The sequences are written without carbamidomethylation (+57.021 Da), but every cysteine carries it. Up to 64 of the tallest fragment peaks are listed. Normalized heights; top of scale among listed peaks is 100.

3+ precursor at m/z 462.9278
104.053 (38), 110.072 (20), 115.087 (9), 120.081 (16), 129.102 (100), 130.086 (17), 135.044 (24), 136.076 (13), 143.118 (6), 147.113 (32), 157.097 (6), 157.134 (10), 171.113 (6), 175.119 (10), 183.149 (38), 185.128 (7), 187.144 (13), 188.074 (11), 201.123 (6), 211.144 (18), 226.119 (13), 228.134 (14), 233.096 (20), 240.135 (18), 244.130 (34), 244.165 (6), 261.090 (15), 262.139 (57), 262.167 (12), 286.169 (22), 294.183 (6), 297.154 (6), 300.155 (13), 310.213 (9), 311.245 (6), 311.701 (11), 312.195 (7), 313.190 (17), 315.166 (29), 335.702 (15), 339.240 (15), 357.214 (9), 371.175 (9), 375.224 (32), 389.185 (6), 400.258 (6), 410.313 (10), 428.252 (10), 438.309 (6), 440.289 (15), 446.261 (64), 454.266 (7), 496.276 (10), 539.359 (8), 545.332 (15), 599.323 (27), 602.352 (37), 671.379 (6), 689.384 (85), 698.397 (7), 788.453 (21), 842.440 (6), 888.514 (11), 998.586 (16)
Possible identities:
1) MEKPIVSGVALDK - 99%
Mods: none; Elemental formula: C61H107N15O19S; Intensity explained: 73%; Bond coverage: 10 of 12; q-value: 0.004; Protein: Aspartokinase (lysC, A0AAI8ML20); Protein's organism: Helicobacter cinaedi; Precursor neutral mass: 1385.762 Da; Cleavage: one end was not made by the enzyme; Order not fixed by the main ion series: M1-E2, P4-I5
Ion assignments: 147.113 = y1 | 262.139 = y2 | 375.224 = y3 | 446.261 = y4 | 545.332 = y5 | 602.352 = y6 | 689.384 = y7 | 788.453 = y8 | 998.586 = y10 | 261.090 = b2 | 389.185 = b3 | 599.323 = b5 | 698.397 = b6 | 842.440 = b8 | 129.102 = y1-H2O | 130.086 = y1-NH3 | 244.130 = y2-H2O | 357.214 = y3-H2O | 428.252 = y4-H2O | 671.379 = y7-H2O | 371.175 = b3-H2O | 233.096 = a2 | 143.118 = int. VA-CO | 157.097 = int. GV | 157.134 = int. AL-CO | 171.113 = int. VA | 183.149 = int. PI-CO | 185.128 = int. AL | 211.144 = int. PI | 228.134 = int. GVA | 300.155 = int. ALD | 310.213 = int. PIV | 315.166 = int. SGVA | 339.240 = int. KPI | 438.309 = int. KPIV | 454.266 = int. PIVSG | 104.053 = immonium M

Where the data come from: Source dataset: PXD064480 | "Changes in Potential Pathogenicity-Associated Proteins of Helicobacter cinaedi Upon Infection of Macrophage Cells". Sample from Helicobacter cinaedi CCUG 18818 = ATCC BAA-847. Experimental condition: strain: ATCC BAA-847. Protease: trypsin. Instrument used: Q Exactive HF.